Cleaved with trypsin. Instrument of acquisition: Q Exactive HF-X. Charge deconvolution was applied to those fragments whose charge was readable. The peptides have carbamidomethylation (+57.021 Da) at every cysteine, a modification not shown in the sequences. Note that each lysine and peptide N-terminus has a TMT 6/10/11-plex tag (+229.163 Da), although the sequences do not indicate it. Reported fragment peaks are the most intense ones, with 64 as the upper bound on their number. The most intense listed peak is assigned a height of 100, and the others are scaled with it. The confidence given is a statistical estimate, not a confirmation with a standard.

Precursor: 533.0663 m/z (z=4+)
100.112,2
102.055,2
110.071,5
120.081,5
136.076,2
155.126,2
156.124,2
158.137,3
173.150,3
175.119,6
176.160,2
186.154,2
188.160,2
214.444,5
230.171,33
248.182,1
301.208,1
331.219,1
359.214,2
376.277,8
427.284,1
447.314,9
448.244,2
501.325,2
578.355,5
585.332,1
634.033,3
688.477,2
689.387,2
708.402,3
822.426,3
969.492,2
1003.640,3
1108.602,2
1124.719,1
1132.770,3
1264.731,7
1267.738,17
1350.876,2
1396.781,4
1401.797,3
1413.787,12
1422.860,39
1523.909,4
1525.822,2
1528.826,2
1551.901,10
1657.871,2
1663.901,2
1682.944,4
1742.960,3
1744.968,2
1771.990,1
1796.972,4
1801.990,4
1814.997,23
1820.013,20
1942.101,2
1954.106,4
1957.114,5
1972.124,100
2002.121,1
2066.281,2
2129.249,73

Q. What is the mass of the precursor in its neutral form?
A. 2128.236 Da, calculated as (m/z − 1.00728) × 4.

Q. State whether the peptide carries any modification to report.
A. No modification to report.

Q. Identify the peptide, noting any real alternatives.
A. EKSKFDEMAK
P(correct): 95%
Could also be: n/a

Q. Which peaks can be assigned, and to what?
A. 102.055 Imm-E | 120.081 Imm-F | 230.171 whole tag | 331.219 a1+ | 359.214 b1+ | 376.277 y1+ | 447.314 y2+ | 578.355 y3+ | 585.332 b9+++ | 688.477 a2+ | 689.387 y4-H2O+ | 822.426 y5+ | 969.492 y6+ | 1413.787 y8+ | 1422.860 b6+ | 1523.909 a7+ | 1551.901 b7+ | 1682.944 b8+ | 2129.249 parent+